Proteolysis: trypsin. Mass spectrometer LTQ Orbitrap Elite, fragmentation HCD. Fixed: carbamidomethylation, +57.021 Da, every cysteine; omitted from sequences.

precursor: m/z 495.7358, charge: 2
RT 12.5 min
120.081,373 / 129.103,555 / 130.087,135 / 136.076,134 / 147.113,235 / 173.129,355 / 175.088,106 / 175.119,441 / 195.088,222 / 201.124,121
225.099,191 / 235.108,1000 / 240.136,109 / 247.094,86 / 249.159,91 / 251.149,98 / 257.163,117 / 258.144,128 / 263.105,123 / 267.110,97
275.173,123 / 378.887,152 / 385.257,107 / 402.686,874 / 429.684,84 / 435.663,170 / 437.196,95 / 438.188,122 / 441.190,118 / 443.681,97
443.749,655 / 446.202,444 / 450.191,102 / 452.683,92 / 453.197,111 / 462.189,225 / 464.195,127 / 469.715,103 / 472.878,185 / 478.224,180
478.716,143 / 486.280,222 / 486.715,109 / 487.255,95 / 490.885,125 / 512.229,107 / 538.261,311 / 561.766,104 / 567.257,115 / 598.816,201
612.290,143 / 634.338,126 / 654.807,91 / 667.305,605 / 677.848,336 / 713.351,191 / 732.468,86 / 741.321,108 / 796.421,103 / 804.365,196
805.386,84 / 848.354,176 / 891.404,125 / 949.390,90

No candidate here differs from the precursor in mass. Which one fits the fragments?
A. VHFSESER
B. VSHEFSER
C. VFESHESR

It's B: VSHEFSER.

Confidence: confident, 99%
Ions assigned: 175.12 [y1], 538.26 [y4], 667.31 [y5], 804.37 [y6], 402.69 [y6^2], 891.40 [y7], 446.20 [y7^2], 437.20 [y7-H2O^2], 120.08 [immonium F]